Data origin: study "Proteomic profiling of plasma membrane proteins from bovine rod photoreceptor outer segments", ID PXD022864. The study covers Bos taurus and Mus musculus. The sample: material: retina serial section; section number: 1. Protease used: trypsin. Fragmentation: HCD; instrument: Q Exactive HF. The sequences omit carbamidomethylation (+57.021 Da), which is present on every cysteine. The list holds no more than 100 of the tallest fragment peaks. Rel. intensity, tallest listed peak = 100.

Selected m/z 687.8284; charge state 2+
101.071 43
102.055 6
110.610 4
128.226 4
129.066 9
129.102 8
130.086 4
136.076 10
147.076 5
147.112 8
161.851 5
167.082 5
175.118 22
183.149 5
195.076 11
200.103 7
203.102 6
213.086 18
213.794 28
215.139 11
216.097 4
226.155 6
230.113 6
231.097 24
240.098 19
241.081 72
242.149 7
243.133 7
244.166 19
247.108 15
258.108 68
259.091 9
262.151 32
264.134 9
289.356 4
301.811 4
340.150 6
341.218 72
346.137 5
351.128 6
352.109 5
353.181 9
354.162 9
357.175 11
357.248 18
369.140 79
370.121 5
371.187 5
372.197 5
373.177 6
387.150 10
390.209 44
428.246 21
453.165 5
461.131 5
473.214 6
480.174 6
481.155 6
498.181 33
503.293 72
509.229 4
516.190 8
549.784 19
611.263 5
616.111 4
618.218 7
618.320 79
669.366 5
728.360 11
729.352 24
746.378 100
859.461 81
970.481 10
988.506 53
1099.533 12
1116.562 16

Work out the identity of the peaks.
y1 +R (175.12) | y2 +S (262.15) | y3 +Q (390.21) | y4 +I (503.29) | y5 +D (618.32) | y6 +Q (746.38) | y7 +L (859.46) | y8 +E (988.51) | y9 +Q (1116.56) | b2 +EE (259.09) | b3 +Q (387.15) | b4 +E (516.19) | y3-H2O (372.20) | y6-H2O (728.36) | y6-NH3 (729.35) | y9-NH3 (1099.53) | y9-H2O 2+ (549.78) | b2-H2O (241.08) | b3-H2O (369.14) | b3-NH3 (370.12) | b4-H2O (498.18) | b5-H2O (611.26) | a1 (102.06) | a2 (231.10) | int EL-CO (215.14) | int QS (216.10) | int EQ-CO (230.11) | int EQ-H2O (240.10) | int LQ (242.15) | int EL (243.13) | int EQ (258.11) | int LQD (357.18) | imm Q (101.07)

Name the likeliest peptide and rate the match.
EEQELQDIQSR (high)

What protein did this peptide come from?
Neuronal membrane glycoprotein M6-b (Gpm6b, P35803, Mus musculus), residues 309 to 319; number of other genes with the same peptide: 1.